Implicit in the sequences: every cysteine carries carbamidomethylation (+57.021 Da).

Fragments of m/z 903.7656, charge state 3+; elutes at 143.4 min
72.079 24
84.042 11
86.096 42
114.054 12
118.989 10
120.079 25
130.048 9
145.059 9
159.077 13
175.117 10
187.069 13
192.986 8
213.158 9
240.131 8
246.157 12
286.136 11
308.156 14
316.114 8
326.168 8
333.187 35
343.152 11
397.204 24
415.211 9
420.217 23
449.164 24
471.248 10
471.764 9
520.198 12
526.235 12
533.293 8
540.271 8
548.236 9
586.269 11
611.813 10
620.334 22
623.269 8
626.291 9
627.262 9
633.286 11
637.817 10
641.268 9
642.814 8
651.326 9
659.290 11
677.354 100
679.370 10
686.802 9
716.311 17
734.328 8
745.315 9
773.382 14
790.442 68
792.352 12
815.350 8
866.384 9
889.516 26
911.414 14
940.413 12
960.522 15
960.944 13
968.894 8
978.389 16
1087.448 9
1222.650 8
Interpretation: ETLAEDIGEETLADFDAVLGSLSSAR (very likely, 90%)
Modifications: none
Formula: C115H185N29O46
Calculated monoisotopic mass: 2708.3028 Da
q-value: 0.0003
Source protein: Transcriptional regulator (HFX_2853, I3R8G3)
Residues: 155-180
Measured neutral mass: 2708.275 Da
Ion assignments:
72.079 24 V immonium
84.042 11 unassigned
86.096 42 L/I immonium
114.054 12 unassigned
118.989 10 unassigned
120.079 25 F immonium
130.048 9 unassigned
145.059 9 internal GS
159.077 13 internal SA
175.117 10 y(1)
187.069 13 internal GE
192.986 8 unassigned
213.158 9 internal VL
240.131 8 unassigned
246.157 12 y(2)
286.136 11 internal DIG
308.156 14 unassigned
316.114 8 internal AED
326.168 8 b(3)-H2O
333.187 35 y(3)
343.152 11 unassigned
397.204 24 b(4)-H2O
415.211 9 b(4)
420.217 23 y(4)
449.164 24 internal ADFD
471.248 10 unassigned
471.764 9 y(10)-H2O^2
520.198 12 unassigned
526.235 12 unassigned
533.293 8 unassigned
540.271 8 unassigned
548.236 9 unassigned
586.269 11 unassigned
611.813 10 y(12)^2
620.334 22 y(6)
623.269 8 unassigned
626.291 9 unassigned
627.262 9 unassigned
633.286 11 unassigned
637.817 10 unassigned
641.268 9 b(6)-H2O
642.814 8 unassigned
651.326 9 unassigned
659.290 11 b(6)
677.354 100 y(7)
679.370 10 unassigned
686.802 9 unassigned
716.311 17 unassigned
734.328 8 unassigned
745.315 9 unassigned
773.382 14 unassigned
790.442 68 y(8)
792.352 12 unassigned
815.350 8 unassigned
866.384 9 unassigned
889.516 26 y(9)
911.414 14 unassigned
940.413 12 b(9)-H2O
960.522 15 unassigned
960.944 13 y(19)-NH3^2
968.894 8 unassigned
978.389 16 unassigned
1087.448 9 unassigned
1222.650 8 y(12)

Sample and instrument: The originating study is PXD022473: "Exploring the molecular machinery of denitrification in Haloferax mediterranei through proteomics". Sample origin: Haloferax mediterranei ATCC 33500. Recorded for this sample: strain: R-4 (ATCC 33500); material: membrane fraction (detergent micelles); genotype: wild type; treatment: anaerobic with 50 mM nitrate (denitrifying); time: 6 days anaerobic incubation; medium: 20% salt water with 0.5% yeast extract; extract: Triton X-100 solubilised membrane proteins; method: reversed-phase peptide LC, positive ESI QTOF, Auto MS/MS. The peptides come from proteins digested with trypsin. Fragmentation used: CID.